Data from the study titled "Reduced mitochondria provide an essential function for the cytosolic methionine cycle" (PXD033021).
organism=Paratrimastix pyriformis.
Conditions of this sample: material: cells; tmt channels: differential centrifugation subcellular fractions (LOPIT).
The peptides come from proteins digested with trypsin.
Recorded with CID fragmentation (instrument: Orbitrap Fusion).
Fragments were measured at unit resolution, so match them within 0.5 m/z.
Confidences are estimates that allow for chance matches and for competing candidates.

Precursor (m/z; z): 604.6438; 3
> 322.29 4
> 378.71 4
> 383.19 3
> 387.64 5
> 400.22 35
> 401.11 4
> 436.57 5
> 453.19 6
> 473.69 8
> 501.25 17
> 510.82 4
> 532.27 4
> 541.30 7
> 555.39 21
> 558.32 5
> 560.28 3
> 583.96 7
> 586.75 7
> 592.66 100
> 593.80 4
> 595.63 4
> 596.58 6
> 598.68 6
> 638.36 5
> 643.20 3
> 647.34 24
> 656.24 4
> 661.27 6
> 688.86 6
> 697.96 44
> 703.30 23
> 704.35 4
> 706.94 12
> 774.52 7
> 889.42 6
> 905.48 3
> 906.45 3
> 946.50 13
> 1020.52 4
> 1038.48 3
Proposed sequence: [TMT6plex]-AMQTLDGYTTTPGAR
Posterior probability: 99%
Modifications: a TMT 6/10/11-plex tag on the N-terminus
Chemical formula: C74[13C]4H127N20[15N]O26S
Error: +0.5 ppm
Source protein: RNA-binding protein with multiple splicing 2 (PAPYR_6938, A0ABQ8UIN8)
Protein's organism: Paratrimastix pyriformis
Precursor neutral mass: 1810.910 Da
Peak assignments: y_4-NH3 (383.19), y_4 (400.22), y_4 M+1 (401.11), b_7²⁺ (473.69), y_5 (501.25), a_3 (532.27), b_8²⁺ (555.39), b_3 (560.28), b_10-H2O²⁺ (647.34), b_4 (661.27), b_11-H2O²⁺ (697.96), y_7 (703.30), y_7 M+1 (704.35), b_11²⁺ (706.94), b_5 (774.52), b_6 (889.42), y_9-NH3 (906.45), b_7 (946.50), y_10 (1038.48)